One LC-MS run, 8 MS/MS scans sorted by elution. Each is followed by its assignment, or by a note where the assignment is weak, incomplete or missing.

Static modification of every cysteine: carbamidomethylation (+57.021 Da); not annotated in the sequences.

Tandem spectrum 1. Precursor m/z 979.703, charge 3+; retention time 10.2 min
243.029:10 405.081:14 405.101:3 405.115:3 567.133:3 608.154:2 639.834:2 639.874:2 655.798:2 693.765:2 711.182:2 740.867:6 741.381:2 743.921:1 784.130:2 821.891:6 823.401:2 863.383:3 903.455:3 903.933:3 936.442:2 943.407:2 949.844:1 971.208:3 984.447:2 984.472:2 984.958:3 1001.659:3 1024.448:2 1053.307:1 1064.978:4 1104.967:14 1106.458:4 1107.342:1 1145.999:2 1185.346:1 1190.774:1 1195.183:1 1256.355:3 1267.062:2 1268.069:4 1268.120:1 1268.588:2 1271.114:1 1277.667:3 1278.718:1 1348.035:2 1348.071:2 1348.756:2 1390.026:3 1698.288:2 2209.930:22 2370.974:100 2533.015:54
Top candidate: unidentified

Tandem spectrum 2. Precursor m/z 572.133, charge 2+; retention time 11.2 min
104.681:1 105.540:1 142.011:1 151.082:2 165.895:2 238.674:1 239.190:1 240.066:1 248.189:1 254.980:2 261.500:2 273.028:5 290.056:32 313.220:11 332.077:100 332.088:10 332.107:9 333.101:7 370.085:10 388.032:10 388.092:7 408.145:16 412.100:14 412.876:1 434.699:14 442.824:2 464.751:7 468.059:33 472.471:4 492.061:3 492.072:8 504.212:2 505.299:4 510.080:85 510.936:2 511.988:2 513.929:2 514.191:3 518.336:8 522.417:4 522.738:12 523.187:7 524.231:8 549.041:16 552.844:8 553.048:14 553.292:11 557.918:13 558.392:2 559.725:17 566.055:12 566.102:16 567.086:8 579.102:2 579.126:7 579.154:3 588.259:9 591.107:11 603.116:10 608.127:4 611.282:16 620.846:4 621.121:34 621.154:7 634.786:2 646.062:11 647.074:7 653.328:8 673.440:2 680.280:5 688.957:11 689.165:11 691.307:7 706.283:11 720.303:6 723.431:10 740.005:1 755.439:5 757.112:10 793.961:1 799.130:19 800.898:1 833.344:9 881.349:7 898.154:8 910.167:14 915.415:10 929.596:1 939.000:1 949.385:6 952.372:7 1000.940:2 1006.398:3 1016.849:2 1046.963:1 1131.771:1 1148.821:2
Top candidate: unidentified

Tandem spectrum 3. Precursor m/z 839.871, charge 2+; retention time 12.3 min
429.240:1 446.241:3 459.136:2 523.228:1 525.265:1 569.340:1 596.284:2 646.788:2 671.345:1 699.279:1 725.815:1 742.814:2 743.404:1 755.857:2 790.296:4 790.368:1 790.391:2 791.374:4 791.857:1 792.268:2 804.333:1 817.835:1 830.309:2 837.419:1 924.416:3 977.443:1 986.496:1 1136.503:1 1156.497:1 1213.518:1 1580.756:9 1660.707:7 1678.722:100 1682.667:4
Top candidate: no confident match

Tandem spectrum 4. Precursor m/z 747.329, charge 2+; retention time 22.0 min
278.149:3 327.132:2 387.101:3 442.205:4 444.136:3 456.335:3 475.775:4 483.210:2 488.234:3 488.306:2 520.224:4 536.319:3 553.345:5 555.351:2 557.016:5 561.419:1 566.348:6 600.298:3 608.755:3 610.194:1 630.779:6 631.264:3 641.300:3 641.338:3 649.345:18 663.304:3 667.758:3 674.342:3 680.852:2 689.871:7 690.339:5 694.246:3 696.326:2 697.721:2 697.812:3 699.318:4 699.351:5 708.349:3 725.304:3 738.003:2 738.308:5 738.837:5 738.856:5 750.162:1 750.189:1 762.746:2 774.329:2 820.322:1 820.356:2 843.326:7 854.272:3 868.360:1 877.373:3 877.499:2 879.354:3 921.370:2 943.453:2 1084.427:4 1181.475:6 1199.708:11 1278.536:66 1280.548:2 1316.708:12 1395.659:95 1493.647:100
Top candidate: SQPPYTDY[+79.9663]VSTR 50%; else something else 50%
Fragment assignments:
820.322,y_6
921.370,y_7
1084.427,y_8
1181.475,y_9
1278.536,y_10
631.264,y_10-17(2+)
738.308,parent-18(2+)

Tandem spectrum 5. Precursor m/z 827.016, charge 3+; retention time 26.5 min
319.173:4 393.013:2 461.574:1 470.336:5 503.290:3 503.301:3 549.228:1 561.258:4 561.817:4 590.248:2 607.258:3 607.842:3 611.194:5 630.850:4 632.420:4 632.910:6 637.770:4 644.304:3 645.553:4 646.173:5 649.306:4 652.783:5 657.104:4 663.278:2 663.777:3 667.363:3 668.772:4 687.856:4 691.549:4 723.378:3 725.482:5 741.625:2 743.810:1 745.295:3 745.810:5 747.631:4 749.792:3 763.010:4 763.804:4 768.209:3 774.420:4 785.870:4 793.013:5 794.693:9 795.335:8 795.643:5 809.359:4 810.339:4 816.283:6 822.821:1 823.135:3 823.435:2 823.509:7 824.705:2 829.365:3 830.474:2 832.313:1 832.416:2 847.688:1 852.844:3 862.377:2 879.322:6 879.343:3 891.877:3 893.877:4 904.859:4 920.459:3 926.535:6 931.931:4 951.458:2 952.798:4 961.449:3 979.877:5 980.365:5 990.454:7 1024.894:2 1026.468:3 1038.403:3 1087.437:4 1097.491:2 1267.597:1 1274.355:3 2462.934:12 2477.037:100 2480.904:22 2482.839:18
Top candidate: SRSESDLSQPES[+79.9663]DEEGYALSGR 90%
Fragment assignments:
319.173,y_3
503.290,y_5
723.378,y_7
745.295,y_13(2+)
852.844,y_15(2+)
862.377,b_8
990.454,b_9
749.792,b_13(2+)
979.877,b_17-18(2+)
980.365,b_17-17(2+)

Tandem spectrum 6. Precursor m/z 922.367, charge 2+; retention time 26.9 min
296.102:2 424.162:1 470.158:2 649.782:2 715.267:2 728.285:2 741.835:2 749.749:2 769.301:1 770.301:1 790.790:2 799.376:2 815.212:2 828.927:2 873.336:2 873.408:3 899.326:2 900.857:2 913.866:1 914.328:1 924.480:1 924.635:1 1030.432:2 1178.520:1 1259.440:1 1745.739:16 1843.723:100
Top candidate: unassigned

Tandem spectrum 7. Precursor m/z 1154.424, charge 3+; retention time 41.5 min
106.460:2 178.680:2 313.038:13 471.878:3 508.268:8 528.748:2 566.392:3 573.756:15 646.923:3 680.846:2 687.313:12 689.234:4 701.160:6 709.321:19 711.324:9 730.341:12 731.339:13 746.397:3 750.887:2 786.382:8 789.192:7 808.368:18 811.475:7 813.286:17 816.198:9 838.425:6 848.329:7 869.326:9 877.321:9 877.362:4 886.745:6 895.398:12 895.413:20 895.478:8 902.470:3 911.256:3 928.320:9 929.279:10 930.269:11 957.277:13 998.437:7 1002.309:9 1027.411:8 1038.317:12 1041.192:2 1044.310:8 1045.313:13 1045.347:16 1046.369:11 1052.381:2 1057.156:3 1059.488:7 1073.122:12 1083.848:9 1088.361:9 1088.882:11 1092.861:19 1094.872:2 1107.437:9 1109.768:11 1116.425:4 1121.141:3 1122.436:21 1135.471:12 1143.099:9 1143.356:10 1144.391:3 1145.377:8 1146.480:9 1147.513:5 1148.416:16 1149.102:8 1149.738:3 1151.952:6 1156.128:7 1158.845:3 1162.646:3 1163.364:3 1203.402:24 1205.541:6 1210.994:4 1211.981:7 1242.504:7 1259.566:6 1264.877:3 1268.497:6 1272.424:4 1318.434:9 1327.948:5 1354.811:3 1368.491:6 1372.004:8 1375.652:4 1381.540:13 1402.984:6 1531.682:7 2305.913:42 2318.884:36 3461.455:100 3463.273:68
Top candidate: S[+79.9663]SSEDDDLDVESDFDDAS[+79.9663]INSYSVSDGSTSR 40%; else S[+79.9663]SSEDDDLDVES[+79.9663]DFDDASINSYSVSDGSTSR 15%; else SS[+79.9663]SEDDDLDVESDFDDAS[+79.9663]INSYSVSDGSTSR 10%; else SSS[+79.9663]EDDDLDVESDFDDAS[+79.9663]INSYSVSDGSTSR 10%; else something else 25%
The peaks do not settle the modification site.
Fragment assignments, assuming the first:
709.321,y_7
808.368,y_8
895.413,y_9
1259.566,y_12
2318.884,y_21
701.160,b_6
816.198,b_7
929.279,b_8
1044.310,b_9
1143.356,b_10
1272.424,b_11
1242.504,y_12-17
911.256,b_8-18
1148.416,parent-18(3+)

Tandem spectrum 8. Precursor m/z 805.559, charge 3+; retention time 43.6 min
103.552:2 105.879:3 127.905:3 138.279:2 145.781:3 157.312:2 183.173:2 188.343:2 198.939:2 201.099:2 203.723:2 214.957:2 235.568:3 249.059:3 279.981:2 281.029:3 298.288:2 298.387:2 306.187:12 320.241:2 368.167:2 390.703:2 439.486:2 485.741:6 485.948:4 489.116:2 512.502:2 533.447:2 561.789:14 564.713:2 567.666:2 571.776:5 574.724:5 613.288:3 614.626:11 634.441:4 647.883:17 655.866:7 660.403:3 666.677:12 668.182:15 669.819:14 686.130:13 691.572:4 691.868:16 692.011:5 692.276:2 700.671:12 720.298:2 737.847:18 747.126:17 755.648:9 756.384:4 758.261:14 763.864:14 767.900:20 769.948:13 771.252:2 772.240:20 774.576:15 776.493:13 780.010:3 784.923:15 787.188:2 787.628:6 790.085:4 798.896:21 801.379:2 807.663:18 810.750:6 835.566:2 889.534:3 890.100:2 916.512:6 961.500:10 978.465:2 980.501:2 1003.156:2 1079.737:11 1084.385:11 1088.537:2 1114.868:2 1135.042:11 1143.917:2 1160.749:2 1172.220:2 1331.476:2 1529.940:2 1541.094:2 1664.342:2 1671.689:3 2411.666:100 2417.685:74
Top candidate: no confident match

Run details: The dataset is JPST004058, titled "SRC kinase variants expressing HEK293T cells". The sample under study is from Homo sapiens. HEK293T cells expressing GFP-fused SRC kinase domain variants were compared with GFP-only control cells. Phosphopeptides were enriched and analysed by phosphoproteomics to study the effects of the variants. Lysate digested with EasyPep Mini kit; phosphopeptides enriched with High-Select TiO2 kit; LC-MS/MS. Experimental condition: strain: HEK293T; material: cell lysate; extract: TiO2 phosphopeptide enrichment; genotype: GFP only (control). The proteins had been digested by trypsin.